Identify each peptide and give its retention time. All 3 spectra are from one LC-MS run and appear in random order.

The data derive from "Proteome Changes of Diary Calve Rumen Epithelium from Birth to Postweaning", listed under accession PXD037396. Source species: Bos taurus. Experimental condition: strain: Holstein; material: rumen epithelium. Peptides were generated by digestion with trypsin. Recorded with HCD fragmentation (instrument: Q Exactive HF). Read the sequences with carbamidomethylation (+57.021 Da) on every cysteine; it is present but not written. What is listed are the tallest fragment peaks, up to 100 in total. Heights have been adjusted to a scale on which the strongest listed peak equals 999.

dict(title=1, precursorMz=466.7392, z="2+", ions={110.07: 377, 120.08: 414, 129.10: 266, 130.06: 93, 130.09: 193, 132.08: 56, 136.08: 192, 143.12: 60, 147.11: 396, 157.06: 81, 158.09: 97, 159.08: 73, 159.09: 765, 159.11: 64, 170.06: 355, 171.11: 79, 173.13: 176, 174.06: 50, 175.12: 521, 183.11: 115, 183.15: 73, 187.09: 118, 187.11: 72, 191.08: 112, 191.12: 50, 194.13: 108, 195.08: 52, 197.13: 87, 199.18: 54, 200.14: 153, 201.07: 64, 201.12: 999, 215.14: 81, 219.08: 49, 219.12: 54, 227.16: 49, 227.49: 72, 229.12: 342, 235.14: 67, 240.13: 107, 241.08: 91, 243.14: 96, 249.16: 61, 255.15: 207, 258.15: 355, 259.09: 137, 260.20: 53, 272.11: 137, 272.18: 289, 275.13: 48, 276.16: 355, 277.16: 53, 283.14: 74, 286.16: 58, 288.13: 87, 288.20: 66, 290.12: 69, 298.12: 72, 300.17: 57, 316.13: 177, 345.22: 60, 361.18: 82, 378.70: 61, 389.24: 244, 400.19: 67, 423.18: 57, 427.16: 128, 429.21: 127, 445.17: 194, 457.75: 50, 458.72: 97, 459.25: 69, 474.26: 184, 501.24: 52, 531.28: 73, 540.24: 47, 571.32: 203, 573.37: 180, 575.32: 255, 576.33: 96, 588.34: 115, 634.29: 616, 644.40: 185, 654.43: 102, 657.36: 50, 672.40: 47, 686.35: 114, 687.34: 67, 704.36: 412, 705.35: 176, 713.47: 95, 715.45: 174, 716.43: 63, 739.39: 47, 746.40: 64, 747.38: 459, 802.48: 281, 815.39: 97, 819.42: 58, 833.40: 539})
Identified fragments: a2 (201.12), W immonium (159.09), y6 (833.40), y5 (704.36), y1 (147.11), y2-H2O (258.15), y2 (276.16), b2 (229.12), y1-H2O (129.10), y4 (575.32), y3 (389.24), internal EEW (445.17), y1-NH3 (130.09), internal EEW-H2O (427.16), internal EWL (429.21), y5-H2O (686.35), y6-H2O (815.39), y5-NH3 (687.34)
Top candidate: VEEWLEK
ID confidence: 99%
Alternative assignments: none close
Retention time: 25.7 min

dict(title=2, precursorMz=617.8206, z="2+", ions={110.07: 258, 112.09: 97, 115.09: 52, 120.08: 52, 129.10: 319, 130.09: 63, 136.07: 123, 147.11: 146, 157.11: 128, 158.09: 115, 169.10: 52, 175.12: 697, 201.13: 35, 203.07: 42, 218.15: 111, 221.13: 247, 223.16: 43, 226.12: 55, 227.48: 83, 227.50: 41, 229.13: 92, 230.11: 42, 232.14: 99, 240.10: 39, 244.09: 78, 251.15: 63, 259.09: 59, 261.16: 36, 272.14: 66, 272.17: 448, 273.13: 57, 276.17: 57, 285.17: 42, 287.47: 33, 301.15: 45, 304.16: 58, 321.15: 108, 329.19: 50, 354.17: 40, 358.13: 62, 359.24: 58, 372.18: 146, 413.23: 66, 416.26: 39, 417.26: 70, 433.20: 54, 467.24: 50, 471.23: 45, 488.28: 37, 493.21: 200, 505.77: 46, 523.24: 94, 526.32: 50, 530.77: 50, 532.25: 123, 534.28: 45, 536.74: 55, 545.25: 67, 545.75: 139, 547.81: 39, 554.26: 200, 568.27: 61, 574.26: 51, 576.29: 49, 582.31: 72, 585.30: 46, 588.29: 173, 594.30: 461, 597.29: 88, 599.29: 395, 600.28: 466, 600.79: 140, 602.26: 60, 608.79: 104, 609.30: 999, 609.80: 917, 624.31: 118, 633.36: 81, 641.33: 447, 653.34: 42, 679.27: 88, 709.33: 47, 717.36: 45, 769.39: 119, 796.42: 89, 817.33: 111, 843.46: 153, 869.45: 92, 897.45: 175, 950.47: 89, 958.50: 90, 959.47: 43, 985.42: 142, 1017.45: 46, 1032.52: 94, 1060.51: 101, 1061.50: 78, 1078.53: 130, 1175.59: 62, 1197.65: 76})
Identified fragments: prec-NH3++ (609.30), y1 (175.12), y4 (594.30), b5 (641.33), b7 (897.45), y8 (1078.53), y1-H2O (157.11), Y immonium (136.07), b6 (769.39), b5-NH3 (624.31), y1-NH3 (158.09), y2-NH3 (321.15), b8 (1060.51), R-NH3 immonium (112.09), a8 (1032.52), y7 (950.47), y8-NH3 (1061.50), b3 (413.23), b8++ (530.77), y4-H2O (576.29), y5 (709.33), b2 (285.17)
Top candidate: RQQLDQQYR
ID confidence: 99%
Alternative assignments: none close
Retention time: 9.6 min

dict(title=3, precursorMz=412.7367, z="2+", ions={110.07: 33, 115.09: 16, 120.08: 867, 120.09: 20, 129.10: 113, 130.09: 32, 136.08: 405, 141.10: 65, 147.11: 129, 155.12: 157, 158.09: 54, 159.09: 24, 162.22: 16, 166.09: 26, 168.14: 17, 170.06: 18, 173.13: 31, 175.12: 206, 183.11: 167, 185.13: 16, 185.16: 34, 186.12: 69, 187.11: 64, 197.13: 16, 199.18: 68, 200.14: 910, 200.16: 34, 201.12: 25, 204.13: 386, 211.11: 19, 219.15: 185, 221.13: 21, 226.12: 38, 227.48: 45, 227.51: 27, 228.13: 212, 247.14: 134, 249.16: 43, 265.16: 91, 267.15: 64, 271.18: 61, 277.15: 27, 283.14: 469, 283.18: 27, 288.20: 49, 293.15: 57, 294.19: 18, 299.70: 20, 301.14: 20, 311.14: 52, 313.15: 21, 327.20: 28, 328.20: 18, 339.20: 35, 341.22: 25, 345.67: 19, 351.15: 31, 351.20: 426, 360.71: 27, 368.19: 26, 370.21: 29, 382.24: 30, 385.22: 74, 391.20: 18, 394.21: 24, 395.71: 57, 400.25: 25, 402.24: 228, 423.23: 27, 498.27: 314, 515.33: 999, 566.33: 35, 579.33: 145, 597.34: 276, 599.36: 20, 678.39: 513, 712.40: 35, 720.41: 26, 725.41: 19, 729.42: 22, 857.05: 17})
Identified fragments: a2 (200.14), F immonium (120.08), y3 (351.20), y2 (204.13), y4 (498.27), y5 (597.34), b2 (228.13), y1 (147.11), y1-H2O (129.10), y2-H2O (186.12), y2-NH3 (187.11), y1-NH3 (130.09), b3 (327.20), b2-NH3 (211.11)
Top candidate: NIVFFGK
ID confidence: 99%
Alternative assignments: none close
Retention time: 38.9 min